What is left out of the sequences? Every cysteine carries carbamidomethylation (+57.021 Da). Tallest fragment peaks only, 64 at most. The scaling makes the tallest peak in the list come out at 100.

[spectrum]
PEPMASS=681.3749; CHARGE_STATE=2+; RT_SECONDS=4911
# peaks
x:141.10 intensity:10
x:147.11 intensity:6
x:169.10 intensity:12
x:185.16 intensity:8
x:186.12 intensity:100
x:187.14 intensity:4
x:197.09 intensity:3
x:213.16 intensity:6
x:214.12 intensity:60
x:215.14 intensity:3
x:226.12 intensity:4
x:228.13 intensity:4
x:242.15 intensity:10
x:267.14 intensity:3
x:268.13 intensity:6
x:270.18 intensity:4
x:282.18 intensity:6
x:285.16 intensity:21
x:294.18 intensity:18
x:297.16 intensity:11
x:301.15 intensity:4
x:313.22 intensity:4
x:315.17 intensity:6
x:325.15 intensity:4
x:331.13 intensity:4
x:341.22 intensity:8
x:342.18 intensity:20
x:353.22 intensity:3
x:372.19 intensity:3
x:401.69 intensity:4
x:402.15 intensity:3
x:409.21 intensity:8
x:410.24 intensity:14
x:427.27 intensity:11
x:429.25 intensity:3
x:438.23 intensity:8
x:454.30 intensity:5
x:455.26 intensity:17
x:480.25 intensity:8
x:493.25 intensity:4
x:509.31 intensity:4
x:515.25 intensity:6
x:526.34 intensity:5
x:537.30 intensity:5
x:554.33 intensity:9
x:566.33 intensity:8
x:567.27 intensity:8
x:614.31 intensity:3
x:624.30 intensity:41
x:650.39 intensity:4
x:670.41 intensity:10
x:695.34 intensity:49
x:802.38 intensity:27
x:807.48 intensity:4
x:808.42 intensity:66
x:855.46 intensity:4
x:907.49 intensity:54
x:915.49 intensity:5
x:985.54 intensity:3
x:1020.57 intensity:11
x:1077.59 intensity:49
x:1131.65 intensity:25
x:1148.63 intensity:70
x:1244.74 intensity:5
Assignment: NVAGLVLAGSADFK
Reliability: confident
Lower-ranked matches: -
Elemental formula: C61H100N16O19
Precursor mass error: +0.1 ppm
Intensity explained: 77%
Cleavages seen: 12 of 13
Measured neutral mass: 1360.735 Da
Residues the ladder does not order: N1-V2
Assigned peaks:
147.11  y1 +K
294.18  y2 +F
409.21  y3 +D
480.25  y4 +A
567.27  y5 +S
624.30  y6 +G
695.34  y7 +A
808.42  y8 +L
907.49  y9 +V
1020.57  y10 +L
1077.59  y11 +G
1148.63  y12 +A
214.12  b2 +NV
285.16  b3 +A
342.18  b4 +G
455.26  b5 +L
554.33  b6 +V
197.09  b2-NH3
267.14  b3-H2O
268.13  b3-NH3
325.15  b4-NH3
438.23  b5-NH3
537.30  b6-NH3
650.39  b7-NH3
186.12  a2
427.27  a5
526.34  a6
185.16  internal-LV-CO
213.16  internal-LV
228.13  internal-VAG
242.15  internal-AGL
270.18  internal-GLV
331.13  internal-GSAD
341.22  internal-VAGL

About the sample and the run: Origin (species): Homo sapiens. Conditions of this sample: strain: NB4; material: cells; medium: RPMI-1640; method: label-free nanoLC-MS/MS, Q Exactive, Top10 HCD. Fragmentation was carried out by HCD.